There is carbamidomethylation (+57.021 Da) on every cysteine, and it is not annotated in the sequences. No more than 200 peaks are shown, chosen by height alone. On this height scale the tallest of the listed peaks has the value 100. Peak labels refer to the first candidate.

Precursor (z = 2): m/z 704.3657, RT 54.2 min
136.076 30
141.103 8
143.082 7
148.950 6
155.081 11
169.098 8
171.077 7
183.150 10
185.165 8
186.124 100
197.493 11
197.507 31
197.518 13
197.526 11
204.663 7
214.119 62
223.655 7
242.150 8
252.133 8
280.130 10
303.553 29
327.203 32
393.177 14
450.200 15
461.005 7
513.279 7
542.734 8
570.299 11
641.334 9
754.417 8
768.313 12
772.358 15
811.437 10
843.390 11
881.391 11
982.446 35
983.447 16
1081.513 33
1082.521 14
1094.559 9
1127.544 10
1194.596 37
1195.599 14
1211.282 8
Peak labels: 768.313 y6, 881.391 y7 +L, 982.446 y8 +T, 1081.513 y9 +V, 1194.596 y10 +L, 214.119 b2 +NV, 327.203 b3 +L, 186.124 a2, 136.076 imm. Y, 983.447 y8 13C, 1082.521 y9 13C, 1195.599 y10 13C
Match: NVLVTLYERDEG (confidence 0.80)

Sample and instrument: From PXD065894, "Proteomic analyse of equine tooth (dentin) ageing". The sample was taken from Equus caballus. Experimental condition: material: dentin. The peptides result from digestion with trypsin. Tandem mass spectra were obtained on Q Exactive HF.